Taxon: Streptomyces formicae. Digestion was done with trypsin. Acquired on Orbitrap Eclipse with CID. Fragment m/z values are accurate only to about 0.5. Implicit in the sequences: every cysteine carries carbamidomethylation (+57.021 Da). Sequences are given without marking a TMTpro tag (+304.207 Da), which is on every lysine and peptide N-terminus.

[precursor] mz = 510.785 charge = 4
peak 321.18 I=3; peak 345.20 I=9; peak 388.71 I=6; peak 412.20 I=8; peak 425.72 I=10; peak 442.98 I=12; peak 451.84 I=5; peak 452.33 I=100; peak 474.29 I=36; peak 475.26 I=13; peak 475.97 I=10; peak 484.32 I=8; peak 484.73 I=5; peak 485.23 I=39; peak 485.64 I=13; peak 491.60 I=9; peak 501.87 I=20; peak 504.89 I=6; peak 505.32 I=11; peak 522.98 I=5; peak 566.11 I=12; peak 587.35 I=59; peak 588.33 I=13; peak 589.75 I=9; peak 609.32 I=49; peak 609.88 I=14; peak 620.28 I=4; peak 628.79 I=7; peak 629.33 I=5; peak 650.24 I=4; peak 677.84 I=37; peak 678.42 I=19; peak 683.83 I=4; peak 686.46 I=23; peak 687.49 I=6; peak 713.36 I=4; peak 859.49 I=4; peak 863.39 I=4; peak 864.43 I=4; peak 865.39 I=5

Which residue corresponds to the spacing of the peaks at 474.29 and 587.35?
Delta = 113.06; match: leucine or isoleucine (L/I) (residue mass 113.08).

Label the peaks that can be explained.
345.20: y3+, 474.29: y4+, 587.35: y5+, 686.46: y6+, 491.60: y9++, 505.32: b2+, 620.28: b3+, 388.71: b4++, 609.32: b9++, 677.84: b10++, 452.33: b10+++, 485.23: b11+++, 566.11: b13+++, 589.75: b14+++, 475.26: y4+ 13C, 588.33: y5+ 13C, 687.49: y6+ 13C

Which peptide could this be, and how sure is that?
  AEDRPVSSAHVIEAVR: 99%

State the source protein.
Uncharacterized protein (KY5_4895, A0A291QEN5), residues 319 to 334.